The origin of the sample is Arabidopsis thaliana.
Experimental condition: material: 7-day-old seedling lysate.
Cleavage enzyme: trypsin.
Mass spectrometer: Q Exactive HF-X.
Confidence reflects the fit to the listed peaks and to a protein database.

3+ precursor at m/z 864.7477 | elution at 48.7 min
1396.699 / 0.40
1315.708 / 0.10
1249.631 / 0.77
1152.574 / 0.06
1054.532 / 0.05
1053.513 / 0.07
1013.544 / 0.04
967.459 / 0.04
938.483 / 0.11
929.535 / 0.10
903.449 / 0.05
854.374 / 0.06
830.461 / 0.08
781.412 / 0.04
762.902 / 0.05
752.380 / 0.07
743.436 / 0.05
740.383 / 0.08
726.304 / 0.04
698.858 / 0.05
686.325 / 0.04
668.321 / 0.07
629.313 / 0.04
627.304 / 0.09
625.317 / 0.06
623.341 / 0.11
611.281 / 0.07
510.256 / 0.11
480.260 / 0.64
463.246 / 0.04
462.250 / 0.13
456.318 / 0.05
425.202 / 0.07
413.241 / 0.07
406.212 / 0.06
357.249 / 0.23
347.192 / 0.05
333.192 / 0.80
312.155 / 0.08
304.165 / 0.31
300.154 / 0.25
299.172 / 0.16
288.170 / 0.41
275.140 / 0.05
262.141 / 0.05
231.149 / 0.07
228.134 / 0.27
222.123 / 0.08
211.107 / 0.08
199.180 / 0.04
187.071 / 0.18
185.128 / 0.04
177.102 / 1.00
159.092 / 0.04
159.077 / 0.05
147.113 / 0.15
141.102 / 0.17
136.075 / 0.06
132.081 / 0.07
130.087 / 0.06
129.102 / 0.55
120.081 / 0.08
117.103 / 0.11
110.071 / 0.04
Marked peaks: y1-H2O 129.102, b2 228.134, b3 299.172, y1 147.113, b2-NH3 211.107, y4 611.281, y3 425.202, Y immonium 136.075, y1-NH3 130.087, y8 1152.574, y6 854.374, y2 262.141, y7 967.459, y5 726.304, W immonium 159.092
Peptide candidates:
- VQALEEANNDLENK[Carbamidomethyl]IQDWYDK (very low, 30%)
Neutral mass: 2591.221 Da